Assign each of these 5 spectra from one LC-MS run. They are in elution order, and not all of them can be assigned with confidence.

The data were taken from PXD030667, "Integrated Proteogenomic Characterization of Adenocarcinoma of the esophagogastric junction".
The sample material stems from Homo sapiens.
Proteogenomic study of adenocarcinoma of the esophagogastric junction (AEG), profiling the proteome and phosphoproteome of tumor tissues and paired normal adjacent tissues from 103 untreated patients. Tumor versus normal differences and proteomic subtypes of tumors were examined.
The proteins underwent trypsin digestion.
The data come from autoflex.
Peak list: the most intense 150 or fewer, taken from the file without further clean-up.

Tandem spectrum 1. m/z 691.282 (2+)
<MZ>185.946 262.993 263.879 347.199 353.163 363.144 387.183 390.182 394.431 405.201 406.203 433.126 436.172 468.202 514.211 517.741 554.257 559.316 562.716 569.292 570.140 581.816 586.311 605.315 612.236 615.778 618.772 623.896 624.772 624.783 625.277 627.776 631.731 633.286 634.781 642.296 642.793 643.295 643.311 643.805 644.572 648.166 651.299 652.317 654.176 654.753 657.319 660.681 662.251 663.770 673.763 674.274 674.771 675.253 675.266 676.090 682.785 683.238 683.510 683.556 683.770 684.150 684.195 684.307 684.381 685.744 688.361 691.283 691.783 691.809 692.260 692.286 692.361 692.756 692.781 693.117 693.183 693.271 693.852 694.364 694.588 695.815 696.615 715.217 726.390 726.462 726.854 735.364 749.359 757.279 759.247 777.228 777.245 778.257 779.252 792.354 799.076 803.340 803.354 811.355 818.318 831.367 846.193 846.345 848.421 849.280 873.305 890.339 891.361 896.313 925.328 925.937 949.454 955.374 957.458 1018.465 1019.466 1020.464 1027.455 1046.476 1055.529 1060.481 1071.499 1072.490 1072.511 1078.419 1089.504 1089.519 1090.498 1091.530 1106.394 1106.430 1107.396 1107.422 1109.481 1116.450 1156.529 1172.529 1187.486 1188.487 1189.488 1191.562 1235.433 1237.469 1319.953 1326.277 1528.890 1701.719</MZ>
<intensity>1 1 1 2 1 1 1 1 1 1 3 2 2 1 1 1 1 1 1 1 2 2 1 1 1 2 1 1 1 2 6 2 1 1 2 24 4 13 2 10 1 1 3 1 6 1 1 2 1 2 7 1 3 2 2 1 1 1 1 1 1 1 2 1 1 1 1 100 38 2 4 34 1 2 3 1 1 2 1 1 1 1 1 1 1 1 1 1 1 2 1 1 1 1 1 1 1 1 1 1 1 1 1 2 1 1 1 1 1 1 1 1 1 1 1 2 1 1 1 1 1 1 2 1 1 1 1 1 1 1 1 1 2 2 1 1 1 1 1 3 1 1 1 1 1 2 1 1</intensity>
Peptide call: GHAS(ph)TDQLSEEK (60%) / GHAST(ph)DQLSEEK (5%)
Measured neutral mass: 1380.549 Da
Peak identities (top candidate): 691.283 = prec^2, 691.783 = prec^2 iso1, 692.286 = prec^2 iso2, 642.296 = prec-H3PO4^2, 642.793 = prec-H3PO4^2 iso1, 1018.465 = y9-H3PO4, 433.126 = b4, 605.315 = y5, 1116.450 = y9, 792.354 = b8-H3PO4, 387.183 = y3-H2O, 777.245 = b7, 1019.466 = y9-H3PO4 iso1, 682.785 = prec-NH3^2, 759.247 = b7-H2O, 831.367 = y7-NH3, 890.339 = b8, 1090.498 = y10-H3PO4 iso1, 1187.486 = y10, 873.305 = b8-NH3, 405.201 = y3, 1089.504 = y10-H3PO4, 949.454 = y8, 1106.430 = b10, 1020.464 = y9-H3PO4 iso2, 1078.419 = a10

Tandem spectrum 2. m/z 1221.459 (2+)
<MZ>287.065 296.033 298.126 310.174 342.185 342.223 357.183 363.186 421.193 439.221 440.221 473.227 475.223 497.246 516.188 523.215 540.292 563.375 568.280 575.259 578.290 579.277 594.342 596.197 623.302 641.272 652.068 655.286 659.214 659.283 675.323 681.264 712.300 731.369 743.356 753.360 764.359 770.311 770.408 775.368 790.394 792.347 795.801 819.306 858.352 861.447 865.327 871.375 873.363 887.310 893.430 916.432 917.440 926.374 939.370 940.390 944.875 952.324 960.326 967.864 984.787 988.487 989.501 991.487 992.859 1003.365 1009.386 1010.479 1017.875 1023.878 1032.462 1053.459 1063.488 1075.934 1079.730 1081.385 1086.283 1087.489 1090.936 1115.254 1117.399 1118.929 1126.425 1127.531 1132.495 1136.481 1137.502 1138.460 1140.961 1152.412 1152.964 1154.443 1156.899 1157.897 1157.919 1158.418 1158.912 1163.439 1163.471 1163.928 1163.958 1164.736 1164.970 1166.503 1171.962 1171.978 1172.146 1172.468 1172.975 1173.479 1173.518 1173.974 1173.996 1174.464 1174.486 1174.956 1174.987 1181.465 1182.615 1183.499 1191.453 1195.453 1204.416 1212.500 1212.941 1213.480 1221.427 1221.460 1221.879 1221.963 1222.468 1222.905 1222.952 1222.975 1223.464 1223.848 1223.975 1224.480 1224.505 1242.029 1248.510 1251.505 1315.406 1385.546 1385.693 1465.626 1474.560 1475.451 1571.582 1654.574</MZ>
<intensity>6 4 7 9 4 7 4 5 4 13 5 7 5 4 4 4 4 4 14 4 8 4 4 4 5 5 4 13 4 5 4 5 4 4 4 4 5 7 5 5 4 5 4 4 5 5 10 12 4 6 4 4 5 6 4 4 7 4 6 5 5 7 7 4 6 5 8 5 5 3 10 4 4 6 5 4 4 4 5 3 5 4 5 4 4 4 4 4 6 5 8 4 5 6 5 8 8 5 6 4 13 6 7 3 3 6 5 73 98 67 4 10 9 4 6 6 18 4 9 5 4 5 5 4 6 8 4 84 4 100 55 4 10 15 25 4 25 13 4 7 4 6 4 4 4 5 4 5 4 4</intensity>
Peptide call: AGGRPEGQYS(ph)EDEDTDTDEYK (85%)
Monoisotopic mass: 2440.9180 Da
Explained intensity: 46%
Organism: Homo sapiens
Measured neutral mass: 2440.903 Da
Residues whose order the peaks leave open: A1-R4, P5-E6, G7-Q8, S10-D14, T17-D18, Y20-K21
Peak identities: 1221.963 = prec^2 iso1, 1172.975 = prec-H3PO4^2 iso1, 1221.460 = prec^2, 1172.468 = prec-H3PO4^2, 1173.479 = prec-H3PO4^2 iso2, 1222.468 = prec^2 iso2, 1222.975 = prec^2 iso3, 568.280 = b6, 655.286 = y5, 439.221 = y3, 871.375 = y7, 1173.974 = prec-H3PO4^2 iso3, 310.174 = y2, 770.311 = y6, 1212.941 = prec-NH3^2, 440.221 = int GRPE, 1017.875 = b19-H3PO4^2, 1195.453 = b11-NH3, 916.432 = b9, 1654.574 = b15-H2O, 753.360 = b8, 342.185 = b4, 1571.582 = b14

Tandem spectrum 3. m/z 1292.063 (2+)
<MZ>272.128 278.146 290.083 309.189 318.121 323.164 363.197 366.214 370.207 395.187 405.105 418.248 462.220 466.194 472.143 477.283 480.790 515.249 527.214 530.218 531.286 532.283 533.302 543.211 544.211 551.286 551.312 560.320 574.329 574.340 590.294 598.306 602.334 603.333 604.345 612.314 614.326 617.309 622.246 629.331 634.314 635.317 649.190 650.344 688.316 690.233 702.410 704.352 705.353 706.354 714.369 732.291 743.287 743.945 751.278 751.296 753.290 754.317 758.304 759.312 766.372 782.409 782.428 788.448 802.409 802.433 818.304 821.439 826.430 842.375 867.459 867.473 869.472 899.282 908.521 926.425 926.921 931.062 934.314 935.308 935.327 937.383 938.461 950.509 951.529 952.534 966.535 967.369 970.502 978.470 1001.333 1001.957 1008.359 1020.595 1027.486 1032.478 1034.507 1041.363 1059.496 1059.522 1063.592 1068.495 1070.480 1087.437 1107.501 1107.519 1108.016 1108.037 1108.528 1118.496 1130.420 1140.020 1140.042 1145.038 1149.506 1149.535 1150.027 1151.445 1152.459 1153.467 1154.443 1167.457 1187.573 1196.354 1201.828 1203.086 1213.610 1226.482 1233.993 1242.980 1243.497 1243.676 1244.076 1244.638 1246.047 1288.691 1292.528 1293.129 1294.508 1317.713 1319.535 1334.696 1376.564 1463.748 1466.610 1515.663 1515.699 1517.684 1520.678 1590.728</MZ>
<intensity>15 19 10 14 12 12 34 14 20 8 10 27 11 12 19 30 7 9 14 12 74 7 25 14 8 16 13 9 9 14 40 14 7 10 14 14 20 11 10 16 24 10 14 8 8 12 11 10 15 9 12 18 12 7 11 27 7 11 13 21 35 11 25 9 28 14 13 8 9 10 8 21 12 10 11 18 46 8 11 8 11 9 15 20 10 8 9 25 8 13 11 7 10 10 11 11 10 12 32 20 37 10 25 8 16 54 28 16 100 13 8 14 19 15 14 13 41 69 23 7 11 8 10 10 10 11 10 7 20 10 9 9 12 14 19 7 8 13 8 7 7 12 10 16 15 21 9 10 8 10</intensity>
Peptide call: S(ph)TTPPPAPAPAPAPVPSTDEC(cam)EDAK (80%) / STT(ph)PPPAPAPAPAPVPSTDEC(cam)EDAK (5%)
Organism: Homo sapiens
Measured neutral mass: 2582.111 Da
Peak identities (top candidate): 1151.445 = y10, 1107.519 = y22^2, 802.409 = b9-H3PO4, 1108.016 = y22^2 iso1, 751.296 = y6, 967.369 = y8, 634.314 = b7-H3PO4, 1152.459 = y10 iso1, 1515.663 = y14, 926.425 = y18^2, 732.291 = b7, 272.128 = b3-H3PO4, 1149.535 = y23-NH3^2, 1334.696 = b15-H3PO4, 462.220 = y4, 635.317 = b7-H3PO4 iso1, 842.375 = y16^2, 1068.495 = b11, 622.246 = y5, 970.502 = b11-H3PO4, 1001.957 = y20-NH3^2, 1153.467 = y10 iso2

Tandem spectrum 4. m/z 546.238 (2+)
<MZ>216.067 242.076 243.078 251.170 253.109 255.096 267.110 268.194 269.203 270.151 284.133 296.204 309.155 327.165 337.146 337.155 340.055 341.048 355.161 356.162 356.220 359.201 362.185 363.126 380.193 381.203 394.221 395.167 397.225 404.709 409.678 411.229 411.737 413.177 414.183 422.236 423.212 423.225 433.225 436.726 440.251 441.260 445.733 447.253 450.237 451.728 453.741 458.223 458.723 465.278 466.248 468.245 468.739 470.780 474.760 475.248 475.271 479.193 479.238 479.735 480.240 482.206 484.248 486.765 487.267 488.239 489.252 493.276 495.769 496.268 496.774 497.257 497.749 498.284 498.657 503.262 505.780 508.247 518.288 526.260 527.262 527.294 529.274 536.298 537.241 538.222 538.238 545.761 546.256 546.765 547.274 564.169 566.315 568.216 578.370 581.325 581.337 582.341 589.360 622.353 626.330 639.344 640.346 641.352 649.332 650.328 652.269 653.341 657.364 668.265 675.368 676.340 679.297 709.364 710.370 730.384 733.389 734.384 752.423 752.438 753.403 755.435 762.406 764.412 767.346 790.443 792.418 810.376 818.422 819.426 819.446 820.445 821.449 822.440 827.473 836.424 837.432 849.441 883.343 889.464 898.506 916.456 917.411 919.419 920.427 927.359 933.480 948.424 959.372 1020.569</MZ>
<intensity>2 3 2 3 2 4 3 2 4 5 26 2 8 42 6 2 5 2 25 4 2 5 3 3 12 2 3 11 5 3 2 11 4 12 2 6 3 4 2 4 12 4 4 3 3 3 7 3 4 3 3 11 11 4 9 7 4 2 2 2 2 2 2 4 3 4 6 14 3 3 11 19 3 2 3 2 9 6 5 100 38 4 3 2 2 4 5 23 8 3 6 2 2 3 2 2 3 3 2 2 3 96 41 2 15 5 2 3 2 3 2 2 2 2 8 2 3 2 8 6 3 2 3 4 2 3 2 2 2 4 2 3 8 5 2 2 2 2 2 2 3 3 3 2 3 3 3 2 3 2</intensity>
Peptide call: GDS(ph)LILEHQ (99%)
Monoisotopic mass: 1090.4696 Da
Explained intensity: 50%
Organism: Homo sapiens
Measured neutral mass: 1090.461 Da
Residues whose order the peaks leave open: G1-D2, H8-Q9
Peak identities: 526.260 = y4, 639.344 = y5, 640.346 = y5 iso1, 527.262 = y4 iso1, 284.133 = y2, 355.161 = b4-H3PO4, 497.257 = prec-H3PO4^2, 493.276 = int ILEH, 413.177 = y3, 380.193 = int LEH, 468.245 = b5-H3PO4, 468.739 = y8-H3PO4^2, 395.167 = y3-H2O, 411.229 = y7-H3PO4^2, 821.449 = y7-H3PO4, 710.370 = b7-H3PO4, 752.438 = y6, 508.247 = y4-H2O, 340.055 = b3, 356.162 = b4-H3PO4 iso1, 242.076 = b3-H3PO4, 267.110 = y2-NH3, 581.337 = b6-H3PO4, 414.183 = y3 iso1, 919.419 = y7, 356.220 = int ILE, 537.241 = prec-H2O^2, 679.297 = b6, 641.352 = y5 iso2

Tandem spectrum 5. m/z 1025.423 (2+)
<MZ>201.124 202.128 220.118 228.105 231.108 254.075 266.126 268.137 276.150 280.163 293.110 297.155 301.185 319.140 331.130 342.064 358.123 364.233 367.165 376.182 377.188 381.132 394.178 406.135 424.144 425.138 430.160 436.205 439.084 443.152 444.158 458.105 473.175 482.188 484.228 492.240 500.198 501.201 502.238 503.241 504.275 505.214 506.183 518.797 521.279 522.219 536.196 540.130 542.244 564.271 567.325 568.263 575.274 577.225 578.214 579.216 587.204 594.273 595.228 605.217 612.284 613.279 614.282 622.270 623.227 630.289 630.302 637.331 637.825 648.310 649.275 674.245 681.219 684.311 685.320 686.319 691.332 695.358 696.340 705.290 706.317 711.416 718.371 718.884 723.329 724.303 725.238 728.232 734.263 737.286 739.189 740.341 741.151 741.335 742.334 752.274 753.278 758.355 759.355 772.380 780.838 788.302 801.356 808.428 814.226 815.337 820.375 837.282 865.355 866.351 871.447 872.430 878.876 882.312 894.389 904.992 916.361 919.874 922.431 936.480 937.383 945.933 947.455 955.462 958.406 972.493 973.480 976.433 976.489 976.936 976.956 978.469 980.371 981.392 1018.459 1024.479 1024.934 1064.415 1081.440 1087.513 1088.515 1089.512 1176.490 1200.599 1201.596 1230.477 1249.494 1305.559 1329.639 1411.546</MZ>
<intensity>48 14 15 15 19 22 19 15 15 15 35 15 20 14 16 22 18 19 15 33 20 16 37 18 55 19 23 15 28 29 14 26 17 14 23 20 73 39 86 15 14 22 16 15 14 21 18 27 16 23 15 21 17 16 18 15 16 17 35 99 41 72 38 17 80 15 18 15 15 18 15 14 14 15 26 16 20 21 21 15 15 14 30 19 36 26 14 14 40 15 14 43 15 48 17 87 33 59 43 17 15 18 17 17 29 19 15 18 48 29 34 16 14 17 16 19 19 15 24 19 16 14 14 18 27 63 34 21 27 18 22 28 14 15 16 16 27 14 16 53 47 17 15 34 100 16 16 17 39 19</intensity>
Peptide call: S(ph)DSSTYELDTIQQHQAF (70%) / SDS(ph)STYELDTIQQHQAF (15%) / SDSS(ph)TYELDTIQQHQAF (15%)
Organism: Homo sapiens
Measured neutral mass: 2048.831 Da
Peak identities (top candidate): 752.274 = b7-H3PO4, 502.238 = y4, 623.227 = b6-H3PO4, 613.279 = y5-NH3, 972.493 = y8, 758.355 = y6, 1087.513 = y9, 865.355 = b8-H3PO4, 741.335 = y6-NH3, 1088.515 = y9 iso1, 759.355 = y6 iso1, 1329.639 = y11, 614.282 = y5-NH3 iso1, 871.447 = y7, 1200.599 = y10, 753.278 = b7-H3PO4 iso1, 866.351 = b8-H3PO4 iso1, 439.084 = b4-H2O, 540.130 = b5-H2O, 484.228 = y4-H2O, 342.064 = a3, 976.433 = prec-H3PO4^2, 955.462 = y8-NH3, 976.936 = prec-H3PO4^2 iso1, 630.302 = y5, 742.334 = y6-NH3 iso1, 1089.512 = y9 iso2, 1081.440 = b10-H3PO4, 503.241 = y4 iso1, 980.371 = b9-H3PO4